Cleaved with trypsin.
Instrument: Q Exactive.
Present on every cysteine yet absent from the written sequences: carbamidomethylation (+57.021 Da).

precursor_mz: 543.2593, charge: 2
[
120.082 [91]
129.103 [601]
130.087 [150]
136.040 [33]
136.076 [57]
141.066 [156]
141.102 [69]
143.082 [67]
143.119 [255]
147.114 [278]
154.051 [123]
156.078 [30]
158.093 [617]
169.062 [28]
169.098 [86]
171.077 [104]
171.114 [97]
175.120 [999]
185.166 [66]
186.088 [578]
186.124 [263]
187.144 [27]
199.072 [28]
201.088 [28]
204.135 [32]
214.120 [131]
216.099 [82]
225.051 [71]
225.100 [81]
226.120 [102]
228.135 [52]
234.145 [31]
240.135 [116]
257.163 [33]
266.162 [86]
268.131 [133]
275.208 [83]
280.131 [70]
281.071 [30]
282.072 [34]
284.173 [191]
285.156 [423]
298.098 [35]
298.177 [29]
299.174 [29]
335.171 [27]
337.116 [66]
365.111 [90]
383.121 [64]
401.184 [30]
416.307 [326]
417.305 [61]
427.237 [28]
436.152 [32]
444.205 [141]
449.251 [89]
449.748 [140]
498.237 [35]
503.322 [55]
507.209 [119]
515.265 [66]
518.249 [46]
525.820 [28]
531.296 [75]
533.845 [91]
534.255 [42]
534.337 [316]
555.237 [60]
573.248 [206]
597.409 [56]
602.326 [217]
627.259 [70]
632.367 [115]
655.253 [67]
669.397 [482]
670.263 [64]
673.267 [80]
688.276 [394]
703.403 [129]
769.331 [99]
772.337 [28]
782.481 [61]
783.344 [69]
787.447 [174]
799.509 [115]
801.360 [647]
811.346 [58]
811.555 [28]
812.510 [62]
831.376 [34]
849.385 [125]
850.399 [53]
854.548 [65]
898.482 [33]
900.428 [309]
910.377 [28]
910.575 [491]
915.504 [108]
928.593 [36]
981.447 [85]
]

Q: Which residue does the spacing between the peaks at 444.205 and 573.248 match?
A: Observed 129.043, residue mass 129.043, matched to glutamate (E).

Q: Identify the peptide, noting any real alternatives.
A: {"NAVLDECHK": "99%"}

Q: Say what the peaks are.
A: 147.114 y1, 284.173 y2, 444.205 y3, 573.248 y4, 688.276 y5, 801.360 y6, 401.184 y6²⁺, 900.428 y7, 186.088 b2, 285.156 b3, 129.103 y1-H2O, 130.087 y1-NH3, 266.162 y2-H2O, 555.237 y4-H2O, 670.263 y5-H2O, 783.344 y6-H2O, 169.062 b2-NH3, 268.131 b3-NH3, 158.093 a2, 257.163 a3, 534.255 precursor-H2O²⁺

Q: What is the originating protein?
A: Heat shock 70 kDa protein 16 (HSP70-16, Q9SAB1), residues 686 to 694; it is shared, with other genes numbering 2.